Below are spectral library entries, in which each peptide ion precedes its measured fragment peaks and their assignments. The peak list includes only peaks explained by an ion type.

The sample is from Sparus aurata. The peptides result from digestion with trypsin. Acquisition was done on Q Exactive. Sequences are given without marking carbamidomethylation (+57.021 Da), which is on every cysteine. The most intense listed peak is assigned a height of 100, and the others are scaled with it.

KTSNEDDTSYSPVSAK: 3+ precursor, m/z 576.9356
<peaks>
129.10 / 74 [y1-H2O]
130.09 / 18 [y1-NH3]
136.08 / 100 [Y immonium]
147.11 / 29 [y1]
157.10 / 5 [int SP-CO]
161.09 / 6 [int TS-CO]
169.13 / 13 [int PV-CO]
171.08 / 10 [int TS-H2O]
185.09 / 8 [int SP]
189.09 / 12 [int TS]
197.13 / 8 [int PV]
202.08 / 5 [int SN]
218.15 / 12 [y2]
223.11 / 30 [int SY-CO]
230.15 / 5 [b2]
251.10 / 13 [int SY]
251.15 / 20 [y5++]
266.15 / 7 [int SPV-H2O]
284.16 / 11 [int SPV]
294.67 / 6 [y6++]
305.18 / 48 [y3]
355.20 / 5 [int PVSA]
371.19 / 6 [int SPVS]
404.25 / 10 [y4]
501.30 / 97 [y5]
560.26 / 11 [b5]
570.32 / 6 [y6-H2O]
588.33 / 95 [y6]
675.29 / 23 [b6]
751.40 / 68 [y7]
772.31 / 5 [b7-H2O]
790.32 / 43 [b7]
838.43 / 35 [y8]
873.36 / 18 [b8-H2O]
891.37 / 14 [b8]
939.47 / 7 [y9]
960.39 / 24 [b9-H2O]
978.41 / 22 [b9]
</peaks>
Match probability: 99%